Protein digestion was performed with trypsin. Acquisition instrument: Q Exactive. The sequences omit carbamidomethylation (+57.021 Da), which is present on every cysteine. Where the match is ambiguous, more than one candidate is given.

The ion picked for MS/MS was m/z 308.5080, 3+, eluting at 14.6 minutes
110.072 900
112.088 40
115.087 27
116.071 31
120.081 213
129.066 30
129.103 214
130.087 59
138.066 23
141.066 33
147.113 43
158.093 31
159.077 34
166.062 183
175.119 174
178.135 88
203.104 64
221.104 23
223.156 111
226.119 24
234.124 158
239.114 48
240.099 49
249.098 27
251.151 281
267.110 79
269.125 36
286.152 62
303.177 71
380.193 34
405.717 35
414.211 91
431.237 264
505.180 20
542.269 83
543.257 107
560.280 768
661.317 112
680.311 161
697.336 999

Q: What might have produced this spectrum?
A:
* LLHEQQR	near certain, 99%

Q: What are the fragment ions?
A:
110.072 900 H immonium
112.088 40 R-NH3 immonium
115.087 27 ?
116.071 31 ?
120.081 213 ?
129.066 30 ?
129.103 214 ?
130.087 59 ?
138.066 23 ?
141.066 33 ?
147.113 43 ?
158.093 31 y1-NH3+
159.077 34 ?
166.062 183 ?
175.119 174 y1+
178.135 88 ?
203.104 64 ?
221.104 23 ?
223.156 111 int. LH-CO
226.119 24 ?
234.124 158 ?
239.114 48 int. HE-CO
240.099 49 ?
249.098 27 int. HE-H2O
251.151 281 int. LH
267.110 79 int. HE
269.125 36 ?
286.152 62 y2-NH3+
303.177 71 y2+
380.193 34 int. LHE
405.717 35 y6++
414.211 91 y3-NH3+
431.237 264 y3+
505.180 20 ?
542.269 83 y4-H2O+
543.257 107 y4-NH3+
560.280 768 y4+
661.317 112 ?
680.311 161 y5-NH3+
697.336 999 y5+

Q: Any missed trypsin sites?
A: Missed sites: 0.

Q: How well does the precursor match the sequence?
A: Error +4.0 ppm vs. calculated m/z 308.5068.

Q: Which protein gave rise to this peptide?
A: Uncharacterized protein (HMPREF9195_01359, A0AA87TGH2, Treponema medium), residues 92 to 98.